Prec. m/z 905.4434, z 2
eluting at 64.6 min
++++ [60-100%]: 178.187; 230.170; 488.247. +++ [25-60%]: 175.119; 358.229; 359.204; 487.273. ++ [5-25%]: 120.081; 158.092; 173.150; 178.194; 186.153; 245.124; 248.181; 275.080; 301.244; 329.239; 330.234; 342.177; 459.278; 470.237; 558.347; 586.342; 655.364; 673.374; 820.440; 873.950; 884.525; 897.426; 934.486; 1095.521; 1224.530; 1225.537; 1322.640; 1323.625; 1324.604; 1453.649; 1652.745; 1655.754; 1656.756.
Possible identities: {"[TMT6plex]-QEVSFNC[Carbamidomethyl]IDEPSR": "90%"}
Modified residues: a TMT 6/10/11-plex tag on the N-terminus and carbamidomethylation on C7
Calculated mass: 1808.8566 Da
Cleavages seen: 9 of 12
Species: Homo sapiens
Precursor neutral mass: 1808.872 Da
Stretches of unproven order: C7-D9, P11-S12
Peak annotations: 175.119 y1 | 359.204 y3 | 488.247 y4 | 1224.530 y10 | 358.229 b1 | 487.273 b2 | 586.342 b3 | 673.374 b4 | 820.440 b5 | 934.486 b6 | 158.092 y1-NH3 | 245.124 y2-NH3 | 342.177 y3-NH3 | 470.237 y4-H2O | 655.364 b4-H2O | 330.234 a1 | 459.278 a2 | 558.347 a3 | 275.080 internal NC[Carbamidomethyl] | 120.081 immonium F | 230.170 whole tag

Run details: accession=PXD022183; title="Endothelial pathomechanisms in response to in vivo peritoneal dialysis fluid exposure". Taxon: Homo sapiens. Proteins were subjected to digestion with trypsin. The mass spectrometer used was Q Exactive, with HCD as the fragmentation method.